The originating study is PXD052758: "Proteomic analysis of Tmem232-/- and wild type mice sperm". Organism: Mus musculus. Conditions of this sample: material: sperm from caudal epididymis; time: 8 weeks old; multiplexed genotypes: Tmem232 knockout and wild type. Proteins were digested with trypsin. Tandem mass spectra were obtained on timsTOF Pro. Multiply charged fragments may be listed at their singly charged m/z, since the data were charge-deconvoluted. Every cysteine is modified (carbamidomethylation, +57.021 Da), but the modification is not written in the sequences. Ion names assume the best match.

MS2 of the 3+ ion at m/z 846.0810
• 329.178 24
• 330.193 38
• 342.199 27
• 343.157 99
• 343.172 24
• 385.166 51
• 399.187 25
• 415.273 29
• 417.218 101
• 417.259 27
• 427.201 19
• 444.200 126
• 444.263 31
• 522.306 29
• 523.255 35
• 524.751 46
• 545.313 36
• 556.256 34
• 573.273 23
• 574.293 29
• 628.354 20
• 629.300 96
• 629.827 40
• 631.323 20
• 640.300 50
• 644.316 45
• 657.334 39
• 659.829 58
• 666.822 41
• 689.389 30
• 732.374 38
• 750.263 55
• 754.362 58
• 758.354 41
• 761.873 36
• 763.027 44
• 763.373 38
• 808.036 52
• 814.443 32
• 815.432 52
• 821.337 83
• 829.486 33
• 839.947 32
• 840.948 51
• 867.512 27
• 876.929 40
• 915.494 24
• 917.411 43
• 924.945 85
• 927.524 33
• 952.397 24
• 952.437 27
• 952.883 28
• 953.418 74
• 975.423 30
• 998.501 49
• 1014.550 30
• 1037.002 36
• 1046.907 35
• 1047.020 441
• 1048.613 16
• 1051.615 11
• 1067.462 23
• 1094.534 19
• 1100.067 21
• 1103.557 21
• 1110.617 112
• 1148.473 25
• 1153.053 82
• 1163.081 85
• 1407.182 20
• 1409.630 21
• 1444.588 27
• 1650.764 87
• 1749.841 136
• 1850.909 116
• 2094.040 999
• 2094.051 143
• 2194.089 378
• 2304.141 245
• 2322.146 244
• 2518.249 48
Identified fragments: {"417.218": "y4", "629.300": "y6", "758.354": "y7", "952.437": "y9", "1067.462": "y10", "640.300": "y12++", "1650.764": "y15", "1749.841": "y16", "924.945": "y17++", "998.501": "y18++", "1047.020": "y19++", "2194.089": "y20", "2322.146": "y21", "343.157": "b3", "444.200": "b4", "343.172": "y3-NH3", "2304.141": "y21-H2O", "1153.053": "y21-NH3++", "523.255": "b5-H2O"}
Proposed sequence: DVQTPFVVELEVLDGHEPDGGQR
Estimated probability: 99%
Error: -1.2 ppm
Bond coverage: 13 of 22
Stretches of unproven order: D1-V2, E9-E11, V12-L13, G15-H16, P18-D19, G20-R23